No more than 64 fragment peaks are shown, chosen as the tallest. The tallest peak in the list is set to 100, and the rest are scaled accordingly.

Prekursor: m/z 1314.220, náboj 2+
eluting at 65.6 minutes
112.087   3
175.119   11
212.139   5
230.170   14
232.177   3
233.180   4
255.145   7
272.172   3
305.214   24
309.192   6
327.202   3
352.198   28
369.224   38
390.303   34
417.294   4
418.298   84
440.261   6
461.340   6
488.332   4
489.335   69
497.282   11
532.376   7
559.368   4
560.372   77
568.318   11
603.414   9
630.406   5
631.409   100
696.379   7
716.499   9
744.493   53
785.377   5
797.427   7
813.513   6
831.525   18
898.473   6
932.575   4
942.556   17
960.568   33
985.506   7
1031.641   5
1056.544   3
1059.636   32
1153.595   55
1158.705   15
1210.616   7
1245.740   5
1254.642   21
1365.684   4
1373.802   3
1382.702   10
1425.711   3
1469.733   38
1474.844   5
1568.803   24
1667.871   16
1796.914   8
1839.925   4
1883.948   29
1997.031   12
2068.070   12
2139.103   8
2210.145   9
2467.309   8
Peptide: [TMTpro]-LAAAISEVVSQTPASTTQAGAPPR
Posterior probability: 99%
Share of listed intensity explained: 93%; Protein match: Calpastatin (CAST, P20810); Residues: 535-558; Taxon: Homo sapiens; Measured neutral mass: 2626.425 Da; Residues whose order the peaks leave open: none
Identified fragments:
112.087   3 <imm(R-NH3)>
175.119   11 <y1>
212.139   5 <?>
230.170   14 <?>
232.177   3 <?>
233.180   4 <?>
255.145   7 <y2-NH3>
272.172   3 <y2>
305.214   24 <cleaved tag>
309.192   6 <?>
327.202   3 <int(AAAI)>
352.198   28 <y3-NH3>
369.224   38 <y3>
390.303   34 <a1>
417.294   4 <?>
418.298   84 <b1>
440.261   6 <y4>
461.340   6 <a2>
488.332   4 <?>
489.335   69 <b2>
497.282   11 <y5>
532.376   7 <a3>
559.368   4 <?>
560.372   77 <b3>
568.318   11 <y6>
603.414   9 <a4>
630.406   5 <?>
631.409   100 <b4>
696.379   7 <y7>
716.499   9 <a5>
744.493   53 <b5>
785.377   5 <?>
797.427   7 <y8>
813.513   6 <b6-H2O>
831.525   18 <b6>
898.473   6 <y9>
932.575   4 <a7>
942.556   17 <b7-H2O>
960.568   33 <b7>
985.506   7 <y10>
1031.641   5 <a8>
1056.544   3 <y11>
1059.636   32 <b8>
1153.595   55 <y12>
1158.705   15 <b9>
1210.616   7 <?>
1245.740   5 <b10>
1254.642   21 <y13>
1365.684   4 <y14-NH3>
1373.802   3 <b11>
1382.702   10 <y14>
1425.711   3 <?>
1469.733   38 <y15>
1474.844   5 <b12>
1568.803   24 <y16>
1667.871   16 <y17>
1796.914   8 <y18>
1839.925   4 <?>
1883.948   29 <y19>
1997.031   12 <y20>
2068.070   12 <y21>
2139.103   8 <y22>
2210.145   9 <y23>
2467.309   8 <?>

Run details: The biological material was derived from Homo sapiens. The sample: strain: PC3; fraction: 18. Enzyme: trypsin. The fragmentation method was HCD, and the measurements were made on Q Exactive.